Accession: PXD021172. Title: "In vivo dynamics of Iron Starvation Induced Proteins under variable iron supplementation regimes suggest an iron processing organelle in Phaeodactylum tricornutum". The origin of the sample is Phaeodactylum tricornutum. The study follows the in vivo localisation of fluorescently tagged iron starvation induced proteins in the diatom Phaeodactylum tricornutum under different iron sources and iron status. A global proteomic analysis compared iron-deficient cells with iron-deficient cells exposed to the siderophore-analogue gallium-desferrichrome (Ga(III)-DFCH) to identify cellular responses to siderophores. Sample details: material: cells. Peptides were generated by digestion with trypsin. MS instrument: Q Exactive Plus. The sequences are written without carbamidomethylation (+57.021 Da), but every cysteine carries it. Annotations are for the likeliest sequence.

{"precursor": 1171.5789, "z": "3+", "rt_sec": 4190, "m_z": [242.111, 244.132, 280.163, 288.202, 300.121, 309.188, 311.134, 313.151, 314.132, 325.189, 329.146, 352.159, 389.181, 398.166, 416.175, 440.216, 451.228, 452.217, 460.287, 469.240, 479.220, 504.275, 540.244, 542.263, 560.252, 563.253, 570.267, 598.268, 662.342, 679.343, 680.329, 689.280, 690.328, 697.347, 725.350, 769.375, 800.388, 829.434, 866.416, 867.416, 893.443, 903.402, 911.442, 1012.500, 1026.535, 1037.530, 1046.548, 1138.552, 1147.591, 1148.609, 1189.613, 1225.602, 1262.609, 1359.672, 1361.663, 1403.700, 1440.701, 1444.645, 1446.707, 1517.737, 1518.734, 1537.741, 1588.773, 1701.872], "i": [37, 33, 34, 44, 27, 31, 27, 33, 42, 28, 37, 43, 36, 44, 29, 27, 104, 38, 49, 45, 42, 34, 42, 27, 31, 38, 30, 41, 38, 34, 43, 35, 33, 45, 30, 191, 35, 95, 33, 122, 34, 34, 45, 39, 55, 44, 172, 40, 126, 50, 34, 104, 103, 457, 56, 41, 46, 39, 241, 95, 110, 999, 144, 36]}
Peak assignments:
y2	288.202
y4	504.275
y7	867.416
y9	1037.530
y11	1225.602
y14	1440.701
y15	1537.741
y15^2	769.375
b5	469.240
b7	697.347
b9	911.442
b10	1012.500
y4-NH3^2	244.132
b4-H2O	352.159
b5-H2O	451.228
b5-NH3	452.217
b7-H2O	679.343
b7-NH3	680.329
PSG internal	242.111
NPT internal	313.151
Sequences that fit:
1. GNPTVEVDVTTAQGTFTASVPSGASTGIYEASELR (prob. 90%)
Elemental formula: C150H238N40O57
Calculated monoisotopic mass: 3511.6955 Da
Precursor error: +5.5 ppm
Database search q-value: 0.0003
Measured neutral mass: 3511.715 Da
Residues whose order the peaks leave open: G1-V5, E6-V7, D8-V9, T11-V20, S22-A24, S25-T26, G27-I28, Y29-A31, S32-E33, L34-R35